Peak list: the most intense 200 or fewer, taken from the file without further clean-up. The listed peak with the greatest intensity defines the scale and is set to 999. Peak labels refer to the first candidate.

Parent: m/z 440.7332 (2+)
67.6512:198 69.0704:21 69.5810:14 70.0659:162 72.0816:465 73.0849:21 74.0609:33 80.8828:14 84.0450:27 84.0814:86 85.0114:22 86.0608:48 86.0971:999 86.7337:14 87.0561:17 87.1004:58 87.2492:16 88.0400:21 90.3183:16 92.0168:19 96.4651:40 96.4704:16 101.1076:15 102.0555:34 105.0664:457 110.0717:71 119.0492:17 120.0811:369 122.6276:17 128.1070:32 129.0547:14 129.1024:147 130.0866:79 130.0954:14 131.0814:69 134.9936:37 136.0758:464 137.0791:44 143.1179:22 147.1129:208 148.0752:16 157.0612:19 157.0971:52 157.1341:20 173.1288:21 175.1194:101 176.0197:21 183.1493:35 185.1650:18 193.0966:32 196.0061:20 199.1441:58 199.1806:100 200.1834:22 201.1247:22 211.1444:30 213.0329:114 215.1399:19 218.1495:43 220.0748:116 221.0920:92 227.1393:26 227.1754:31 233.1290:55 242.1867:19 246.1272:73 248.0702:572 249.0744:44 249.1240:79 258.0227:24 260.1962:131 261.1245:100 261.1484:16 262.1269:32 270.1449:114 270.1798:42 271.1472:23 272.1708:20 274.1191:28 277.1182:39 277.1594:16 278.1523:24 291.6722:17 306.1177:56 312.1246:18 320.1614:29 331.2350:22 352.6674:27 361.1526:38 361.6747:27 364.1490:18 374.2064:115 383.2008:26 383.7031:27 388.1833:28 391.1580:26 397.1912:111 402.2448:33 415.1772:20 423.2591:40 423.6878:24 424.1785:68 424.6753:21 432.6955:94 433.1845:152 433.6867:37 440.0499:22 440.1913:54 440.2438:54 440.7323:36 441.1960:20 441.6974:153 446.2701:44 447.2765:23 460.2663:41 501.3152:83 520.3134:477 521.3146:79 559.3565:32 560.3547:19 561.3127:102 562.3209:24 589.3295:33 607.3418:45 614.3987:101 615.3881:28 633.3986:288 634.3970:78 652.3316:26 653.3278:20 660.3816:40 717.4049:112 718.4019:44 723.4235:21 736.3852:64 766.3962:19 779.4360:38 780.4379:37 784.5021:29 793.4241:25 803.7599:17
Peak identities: 70.0659 (imm P) | 84.0814 (imm K-NH3) | 86.0971 (imm L/I) | 87.1004 (imm L/I isotope) | 101.1076 (imm K) | 129.1024 (y1-H2O) | 130.0866 (y1-NH3) | 136.0758 (imm Y) | 137.0791 (imm Y isotope) | 147.1129 (y1) | 220.0748 (a2) | 242.1867 (y2-H2O) | 248.0702 (b2) | 249.0744 (b2 isotope) | 260.1962 (y2) | 361.1526 (b3) | 374.2064 (int(IPY)) | 423.2591 (y3) | 440.7323 (prec++) | 520.3134 (y4) | 521.3146 (y4 isotope) | 633.3986 (y5) | 634.3970 (y5 isotope) | 793.4241 (y6)
Top hit: SC[Carbamidomethyl]IPYLK
Confidence: near certain
Modifications: carbamidomethylation on C2
Calculated mass: 879.4524 Da
From protein: Delta(3,5)-Delta(2,4)-dienoyl-CoA isomerase, mitochondrial (WBGene00112157, A0A2A6B6E9)
Organism: Pristionchus pacificus
Measured neutral mass: 879.452 Da
Residues the ladder does not order: none
Likely interfering peptide: VGYLASLR, charge 2, m/z 439.76; its peaks: 157.0971 (b2) | 175.1194 (y1) | 320.1614 (b3) | 446.2701 (y4) | 559.3565 (y5) | 779.4360 (y7)

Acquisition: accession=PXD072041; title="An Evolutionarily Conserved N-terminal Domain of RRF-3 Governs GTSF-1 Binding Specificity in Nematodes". Species listed for the study: Caenorhabditis briggsae and Pristionchus pacificus. Sample conditions: material: whole animals (gravid adults); genotype: wild type; treatment: IgG control (rabbit IgG); time: adult; extract: immunoprecipitation. Proteolysis: trypsin. The instrument was Q Exactive Plus, and the fragmentation method was HCD.